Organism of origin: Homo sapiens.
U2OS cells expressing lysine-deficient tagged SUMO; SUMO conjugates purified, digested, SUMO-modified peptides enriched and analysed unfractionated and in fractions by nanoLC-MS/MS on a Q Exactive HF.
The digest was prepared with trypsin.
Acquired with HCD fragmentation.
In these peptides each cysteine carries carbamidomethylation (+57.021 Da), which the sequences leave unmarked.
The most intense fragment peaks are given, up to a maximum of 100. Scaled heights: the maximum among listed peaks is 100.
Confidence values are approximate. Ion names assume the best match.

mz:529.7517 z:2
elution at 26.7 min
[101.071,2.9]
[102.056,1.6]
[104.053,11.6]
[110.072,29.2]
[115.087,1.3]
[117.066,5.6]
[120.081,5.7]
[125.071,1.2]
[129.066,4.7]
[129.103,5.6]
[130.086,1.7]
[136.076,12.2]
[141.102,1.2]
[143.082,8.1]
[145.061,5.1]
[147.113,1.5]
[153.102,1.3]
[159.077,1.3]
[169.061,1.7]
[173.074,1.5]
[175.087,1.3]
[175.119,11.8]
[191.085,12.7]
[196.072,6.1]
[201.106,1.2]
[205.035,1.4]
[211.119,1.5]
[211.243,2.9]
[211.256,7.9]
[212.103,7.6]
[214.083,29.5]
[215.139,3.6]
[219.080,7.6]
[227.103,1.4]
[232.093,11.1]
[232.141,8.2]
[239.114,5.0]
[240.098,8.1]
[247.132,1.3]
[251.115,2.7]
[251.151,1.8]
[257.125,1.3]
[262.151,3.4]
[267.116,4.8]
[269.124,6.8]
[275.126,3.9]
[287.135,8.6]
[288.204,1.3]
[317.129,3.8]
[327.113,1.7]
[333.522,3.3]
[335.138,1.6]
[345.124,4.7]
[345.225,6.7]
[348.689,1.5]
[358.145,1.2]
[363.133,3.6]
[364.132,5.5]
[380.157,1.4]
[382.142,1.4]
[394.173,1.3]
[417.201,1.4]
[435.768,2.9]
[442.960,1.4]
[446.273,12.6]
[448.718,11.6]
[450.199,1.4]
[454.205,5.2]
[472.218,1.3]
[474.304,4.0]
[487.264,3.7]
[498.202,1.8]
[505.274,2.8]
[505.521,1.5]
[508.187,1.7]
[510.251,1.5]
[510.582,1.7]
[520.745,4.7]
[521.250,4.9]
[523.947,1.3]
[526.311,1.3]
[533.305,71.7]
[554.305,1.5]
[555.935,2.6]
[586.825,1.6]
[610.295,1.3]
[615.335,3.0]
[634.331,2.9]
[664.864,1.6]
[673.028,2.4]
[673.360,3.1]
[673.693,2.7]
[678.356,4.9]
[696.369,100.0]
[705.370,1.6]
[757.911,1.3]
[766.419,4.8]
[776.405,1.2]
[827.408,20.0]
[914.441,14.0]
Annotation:
- 175.119: y(1) +R
- 232.141: y(2) +G
- 345.225: y(3) +L
- 446.273: y(4) +T
- 533.305: y(5) +S
- 696.369: y(6) +Y
- 348.689: y(6)^2
- 827.408: y(7) +M
- 914.441: y(8) +S
- 145.061: b(2) +GS
- 232.093: b(3) +S
- 363.133: b(4) +M
- 678.356: y(6)-H2O
- 448.718: y(8)-H2O^2
- 214.083: b(3)-H2O
- 345.124: b(4)-H2O
- 508.187: b(5)-H2O
- 117.066: a(2)
- 335.138: a(4)
- 520.745: p-H2O^2
- 191.085: internal-SM-CO
- 215.139: internal-TL
- 219.080: internal-SM
- 364.132: internal-SMY-H2O
- 382.142: internal-SMY
- 104.053: M immonium
- 136.076: Y immonium
- 521.250: p-H2O^2+i
Peptide: GSSMYSTLGR
Probability correct: 0.99
Formula: C43H71N13O16S; Precursor mass error: +2.5 ppm; Intensity explained: 63%; From protein: Zinc finger protein 69 homolog B (ZFP69B, Q9UJL9); Organism: Homo sapiens; Neutral mass: 1057.489 Da; Stretches of unproven order: G1-S2